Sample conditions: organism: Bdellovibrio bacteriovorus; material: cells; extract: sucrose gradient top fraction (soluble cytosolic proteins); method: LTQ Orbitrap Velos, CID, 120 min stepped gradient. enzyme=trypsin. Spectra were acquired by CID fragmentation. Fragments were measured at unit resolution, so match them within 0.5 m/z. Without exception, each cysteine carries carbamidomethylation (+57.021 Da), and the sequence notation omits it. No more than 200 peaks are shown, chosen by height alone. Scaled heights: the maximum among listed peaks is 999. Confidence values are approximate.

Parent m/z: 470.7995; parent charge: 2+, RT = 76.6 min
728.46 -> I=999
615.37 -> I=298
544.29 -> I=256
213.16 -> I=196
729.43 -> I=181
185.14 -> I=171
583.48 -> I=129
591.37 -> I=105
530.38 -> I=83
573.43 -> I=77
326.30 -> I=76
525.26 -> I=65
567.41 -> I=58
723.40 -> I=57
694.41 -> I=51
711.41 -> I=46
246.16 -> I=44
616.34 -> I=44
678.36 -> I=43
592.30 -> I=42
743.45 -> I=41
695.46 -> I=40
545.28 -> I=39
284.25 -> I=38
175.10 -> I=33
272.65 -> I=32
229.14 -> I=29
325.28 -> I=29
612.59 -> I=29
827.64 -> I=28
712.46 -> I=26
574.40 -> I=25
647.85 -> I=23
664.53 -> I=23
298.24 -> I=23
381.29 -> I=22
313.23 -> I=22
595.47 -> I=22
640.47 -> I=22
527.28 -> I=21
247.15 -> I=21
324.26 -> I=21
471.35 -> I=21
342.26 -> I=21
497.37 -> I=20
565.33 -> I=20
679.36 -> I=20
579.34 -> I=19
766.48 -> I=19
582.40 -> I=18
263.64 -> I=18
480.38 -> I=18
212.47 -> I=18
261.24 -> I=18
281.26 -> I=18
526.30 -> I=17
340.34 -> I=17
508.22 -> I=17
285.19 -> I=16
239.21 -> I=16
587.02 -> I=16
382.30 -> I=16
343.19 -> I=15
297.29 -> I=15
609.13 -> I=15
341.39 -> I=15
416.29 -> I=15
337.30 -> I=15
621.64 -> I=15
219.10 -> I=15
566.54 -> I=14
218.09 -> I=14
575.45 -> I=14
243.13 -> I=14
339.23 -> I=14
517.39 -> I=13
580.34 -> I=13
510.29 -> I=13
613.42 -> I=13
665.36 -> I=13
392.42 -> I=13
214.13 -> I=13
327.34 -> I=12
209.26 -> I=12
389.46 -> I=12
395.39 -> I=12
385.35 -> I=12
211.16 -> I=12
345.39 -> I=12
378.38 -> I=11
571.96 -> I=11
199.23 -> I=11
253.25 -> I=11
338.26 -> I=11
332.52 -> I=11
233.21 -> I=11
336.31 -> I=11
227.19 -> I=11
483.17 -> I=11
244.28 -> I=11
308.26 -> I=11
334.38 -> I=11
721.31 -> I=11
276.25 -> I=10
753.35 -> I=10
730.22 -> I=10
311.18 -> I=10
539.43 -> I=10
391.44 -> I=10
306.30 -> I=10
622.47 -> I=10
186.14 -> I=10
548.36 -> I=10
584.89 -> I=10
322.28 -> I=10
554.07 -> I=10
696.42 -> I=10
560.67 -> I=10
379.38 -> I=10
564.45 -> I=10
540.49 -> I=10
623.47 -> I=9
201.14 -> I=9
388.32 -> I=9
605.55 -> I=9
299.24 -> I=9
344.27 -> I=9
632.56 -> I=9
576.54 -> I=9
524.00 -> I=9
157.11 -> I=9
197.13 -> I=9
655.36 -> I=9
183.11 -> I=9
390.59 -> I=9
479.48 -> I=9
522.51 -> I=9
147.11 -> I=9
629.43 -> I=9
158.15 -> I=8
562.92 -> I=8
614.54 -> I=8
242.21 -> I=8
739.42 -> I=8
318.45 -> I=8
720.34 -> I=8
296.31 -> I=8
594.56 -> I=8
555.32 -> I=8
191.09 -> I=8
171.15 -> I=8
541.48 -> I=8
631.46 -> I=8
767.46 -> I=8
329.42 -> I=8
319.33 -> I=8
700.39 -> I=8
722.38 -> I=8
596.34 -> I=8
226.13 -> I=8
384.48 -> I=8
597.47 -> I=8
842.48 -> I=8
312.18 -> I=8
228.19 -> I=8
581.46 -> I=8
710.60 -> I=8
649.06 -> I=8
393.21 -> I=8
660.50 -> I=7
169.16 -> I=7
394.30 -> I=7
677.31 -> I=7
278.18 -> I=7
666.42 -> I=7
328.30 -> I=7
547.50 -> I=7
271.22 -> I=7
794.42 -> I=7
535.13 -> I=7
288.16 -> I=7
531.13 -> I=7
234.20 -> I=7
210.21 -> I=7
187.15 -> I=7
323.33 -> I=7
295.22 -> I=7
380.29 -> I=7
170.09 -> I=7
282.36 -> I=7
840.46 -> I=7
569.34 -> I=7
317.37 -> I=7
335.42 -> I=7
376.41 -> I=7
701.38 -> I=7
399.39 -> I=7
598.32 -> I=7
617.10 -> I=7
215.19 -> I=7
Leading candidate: IVLAQGLAR
ID confidence: 99%
Molecular formula: C42H77N13O11; Error: -2.2 ppm; Share of listed intensity explained: 53%; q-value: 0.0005; Precursor neutral mass: 939.584 Da; Residues the ladder does not order: G6-L7
Peak identities: y1 175.10, a2 185.14, b2 213.16, y2-17 229.14, y2 246.16, y5(2+) 272.65, a3 298.24, b3 326.30, y3-17 342.26, a5 497.37, b5 525.26, b5 13C 526.30, y5-17 527.28, y5 544.29, y5 13C 545.28, b6-17 565.33, y6 615.37, y6 13C 616.34, b7-17 678.36, b7-17 13C 679.36, b7 695.46, b7 13C 696.42, y7-17 711.41, y7-17 13C 712.46, y7 728.46, y7 13C 729.43, y8 827.64